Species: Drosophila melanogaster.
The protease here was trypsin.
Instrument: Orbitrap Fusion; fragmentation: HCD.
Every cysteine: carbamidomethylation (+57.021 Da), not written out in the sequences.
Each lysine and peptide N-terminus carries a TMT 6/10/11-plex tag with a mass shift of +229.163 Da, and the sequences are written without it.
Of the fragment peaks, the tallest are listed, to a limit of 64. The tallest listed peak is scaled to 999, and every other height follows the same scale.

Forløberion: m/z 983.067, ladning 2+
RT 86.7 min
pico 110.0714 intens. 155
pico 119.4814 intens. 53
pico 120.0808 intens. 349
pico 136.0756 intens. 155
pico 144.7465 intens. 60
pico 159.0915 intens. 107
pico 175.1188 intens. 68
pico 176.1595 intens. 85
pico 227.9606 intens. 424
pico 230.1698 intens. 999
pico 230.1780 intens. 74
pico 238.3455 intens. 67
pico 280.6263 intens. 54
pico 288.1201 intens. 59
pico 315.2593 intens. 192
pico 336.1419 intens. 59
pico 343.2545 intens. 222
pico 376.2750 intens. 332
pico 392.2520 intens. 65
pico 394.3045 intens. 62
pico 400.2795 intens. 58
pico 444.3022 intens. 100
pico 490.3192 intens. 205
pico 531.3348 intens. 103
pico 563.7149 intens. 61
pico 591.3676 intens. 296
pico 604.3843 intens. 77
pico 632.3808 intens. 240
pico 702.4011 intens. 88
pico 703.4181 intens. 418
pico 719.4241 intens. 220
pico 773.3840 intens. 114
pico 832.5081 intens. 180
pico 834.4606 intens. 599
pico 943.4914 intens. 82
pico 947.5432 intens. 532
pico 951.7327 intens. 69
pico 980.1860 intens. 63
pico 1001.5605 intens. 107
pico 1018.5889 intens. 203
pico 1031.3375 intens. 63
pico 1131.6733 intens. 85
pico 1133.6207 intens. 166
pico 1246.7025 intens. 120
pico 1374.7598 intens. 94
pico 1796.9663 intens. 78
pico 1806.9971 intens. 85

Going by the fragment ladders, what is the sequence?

The neutral mass of the precursor (m/z 983.067, 2+) is 1964.119 Da.

Stepping through the y ions from the C-terminus, beginning from water plus a proton (19.018):
y1 376.2750: +357.2572 = K(+229.16)
y2 490.3192: +114.0442 = N
y3 591.3676: +101.0484 = T
y4 719.4241: +128.0565 = Q
y5 832.5081: +113.0840 = L/I
y6 1018.5889: +186.0808 = W
y7 1131.6733: +113.0844 = L/I
Delta mass, final y ion to intact peptide (MH+): 833.45 = a stretch of undetermined residues

Starting from a proton (1.007), the b series reads from the N-terminus:
b1 343.2545: +342.2472 = L/I with the terminal +229.16
b2 444.3022: +101.0477 = T
b3 531.3348: +87.0326 = S
b4 632.3808: +101.0460 = T
b5 703.4181: +71.0373 = A
b6 834.4606: +131.0425 = M
b7 947.5432: +113.0826 = L/I
b8 1133.6207: +186.0775 = W
b9 1246.7025: +113.0818 = L/I
b10 1374.7598: +128.0573 = Q
From the last b ion to the whole peptide (MH+ - H2O): 572.36 = a stretch of undetermined residues

LTSTAMLWLQTNK matches; calculated mass 1964.117 Da. Note that the steps do not separate L from I.

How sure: firm, 99%
Fragment annotation: 159.0915 [immonium W], 230.1698 [whole tag], 315.2593 [a1], 343.2545 [b1], 376.2750 [y1], 444.3022 [b2], 490.3192 [y2], 531.3348 [b3], 591.3676 [y3], 604.3843 [a4], 632.3808 [b4], 702.4011 [y4-NH3], 703.4181 [b5], 719.4241 [y4], 832.5081 [y5], 834.4606 [b6], 947.5432 [b7], 1001.5605 [y6-NH3], 1018.5889 [y6], 1131.6733 [y7], 1133.6207 [b8], 1246.7025 [b9], 1374.7598 [b10]